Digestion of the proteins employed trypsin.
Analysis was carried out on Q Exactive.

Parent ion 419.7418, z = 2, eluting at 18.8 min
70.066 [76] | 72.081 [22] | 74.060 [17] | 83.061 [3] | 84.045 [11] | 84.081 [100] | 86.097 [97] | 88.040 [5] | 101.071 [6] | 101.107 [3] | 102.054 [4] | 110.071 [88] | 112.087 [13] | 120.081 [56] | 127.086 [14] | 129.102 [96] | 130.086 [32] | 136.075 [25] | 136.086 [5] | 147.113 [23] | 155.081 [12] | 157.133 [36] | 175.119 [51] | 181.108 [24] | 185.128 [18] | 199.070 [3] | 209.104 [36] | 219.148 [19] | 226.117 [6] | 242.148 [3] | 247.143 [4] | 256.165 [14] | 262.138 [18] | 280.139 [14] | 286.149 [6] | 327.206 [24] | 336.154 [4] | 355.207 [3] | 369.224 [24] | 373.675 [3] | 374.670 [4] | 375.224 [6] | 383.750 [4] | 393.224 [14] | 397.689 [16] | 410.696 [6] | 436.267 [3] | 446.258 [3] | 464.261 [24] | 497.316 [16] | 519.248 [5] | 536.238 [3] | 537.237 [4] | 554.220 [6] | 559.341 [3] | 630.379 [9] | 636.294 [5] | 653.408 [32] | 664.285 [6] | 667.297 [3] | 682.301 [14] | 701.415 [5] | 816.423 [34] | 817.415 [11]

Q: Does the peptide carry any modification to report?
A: None to report.

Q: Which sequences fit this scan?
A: HAAIALDK
Conf.: confident

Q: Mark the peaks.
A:
- 147.113: y1
- 262.138: y2
- 375.224: y3
- 446.258: y4
- 559.341: y5
- 630.379: y6
- 701.415: y7
- 209.104: b2
- 280.139: b3
- 393.224: b4
- 464.261: b5
- 129.102: y1-H2O
- 130.086: y1-NH3
- 181.108: a2
- 436.267: a5
- 256.165: int. AAI
- 84.081: K-NH3 immonium
- 86.097: L/I immonium
- 88.040: D immonium
- 101.107: K immonium
- 110.071: H immonium

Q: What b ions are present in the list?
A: b2, b3, b4 and b5.